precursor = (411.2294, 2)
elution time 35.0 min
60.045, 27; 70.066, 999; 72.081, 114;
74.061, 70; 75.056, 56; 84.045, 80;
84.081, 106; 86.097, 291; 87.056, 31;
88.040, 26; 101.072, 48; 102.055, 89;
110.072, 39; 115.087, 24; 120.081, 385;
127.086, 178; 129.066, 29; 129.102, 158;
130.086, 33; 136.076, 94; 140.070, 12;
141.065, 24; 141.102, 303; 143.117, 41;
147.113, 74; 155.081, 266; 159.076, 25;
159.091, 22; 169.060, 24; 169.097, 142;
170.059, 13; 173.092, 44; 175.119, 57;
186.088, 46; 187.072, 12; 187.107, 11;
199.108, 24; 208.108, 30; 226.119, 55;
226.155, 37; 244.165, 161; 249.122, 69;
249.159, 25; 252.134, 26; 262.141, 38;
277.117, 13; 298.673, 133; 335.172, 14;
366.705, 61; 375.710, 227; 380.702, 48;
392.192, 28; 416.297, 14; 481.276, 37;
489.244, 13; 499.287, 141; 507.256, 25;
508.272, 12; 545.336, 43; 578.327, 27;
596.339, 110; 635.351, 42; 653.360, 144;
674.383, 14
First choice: APGPPGTPK (prob. 0.99)
Modifications: none
Elemental formula: C37H60N10O11
Share of listed intensity explained: 65%
Cleavages seen: 6 of 8
Taxon: Danio rerio
Measured neutral mass: 820.444 Da
Peaks accounted for: y1 at 147.11, y2 at 244.17, y5 at 499.29, y6 at 596.34, y6 2+ at 298.67, y7 at 653.36, y8 2+ at 375.71, b2 at 169.10, b3 at 226.12, y1-H2O at 129.10, y1-NH3 at 130.09, y2-H2O at 226.16, y5-H2O at 481.28, y6-H2O at 578.33, y7-H2O at 635.35, y8-H2O 2+ at 366.71, b3-H2O at 208.11, a2 at 141.10, int PG-CO at 127.09, int GT-H2O at 141.07, int PG at 155.08, int GT at 159.08, int TP at 199.11, int PGP at 252.13, int PGPPGT at 507.26, immonium P at 70.07, immonium T at 74.06, immonium K-NH3 at 84.08

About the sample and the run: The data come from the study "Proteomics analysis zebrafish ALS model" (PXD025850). Organism(s): Danio rerio. Larvae lysed, TCA/acetone precipitation, urea, DTT reduction, iodoacetamide alkylation, trypsin digestion, C18 ZipTip cleanup; Easy-nLC II nanoLC on C18 column coupled to Q Exactive, data-dependent top17, 140 min gradient. Sample conditions: material: whole larvae; time: 6 days post fertilization. Enzymatic digestion was performed using trypsin. MS/MS acquired on Q Exactive.